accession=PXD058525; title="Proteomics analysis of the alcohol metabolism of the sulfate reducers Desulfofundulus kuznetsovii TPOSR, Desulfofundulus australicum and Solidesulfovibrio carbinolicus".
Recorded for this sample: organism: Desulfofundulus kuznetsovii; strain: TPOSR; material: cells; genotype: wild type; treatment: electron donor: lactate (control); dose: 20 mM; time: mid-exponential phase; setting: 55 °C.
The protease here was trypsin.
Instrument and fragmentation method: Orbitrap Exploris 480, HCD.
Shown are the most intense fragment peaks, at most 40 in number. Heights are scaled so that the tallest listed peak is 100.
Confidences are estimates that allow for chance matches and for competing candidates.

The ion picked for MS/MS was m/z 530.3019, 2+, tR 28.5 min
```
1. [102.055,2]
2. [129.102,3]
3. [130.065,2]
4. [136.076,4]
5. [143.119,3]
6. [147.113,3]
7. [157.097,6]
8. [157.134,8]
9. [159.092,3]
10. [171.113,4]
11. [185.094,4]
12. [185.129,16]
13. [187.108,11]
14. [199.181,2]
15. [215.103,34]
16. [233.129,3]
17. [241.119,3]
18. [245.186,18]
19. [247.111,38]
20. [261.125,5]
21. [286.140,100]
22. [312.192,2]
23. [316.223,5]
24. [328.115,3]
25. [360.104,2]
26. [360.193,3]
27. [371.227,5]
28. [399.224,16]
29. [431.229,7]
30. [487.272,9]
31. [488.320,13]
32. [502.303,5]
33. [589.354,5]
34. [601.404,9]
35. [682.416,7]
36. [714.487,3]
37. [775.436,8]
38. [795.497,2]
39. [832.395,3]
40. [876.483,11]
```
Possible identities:
* ESELISIIR: possible, 60%
* other: possible, 40%
Observed mass: 1058.589 Da
What each peak is: y4+ at 488.320, y5+ at 601.404, y6+ at 714.487, b3-H2O+ at 328.115, a1+ at 102.055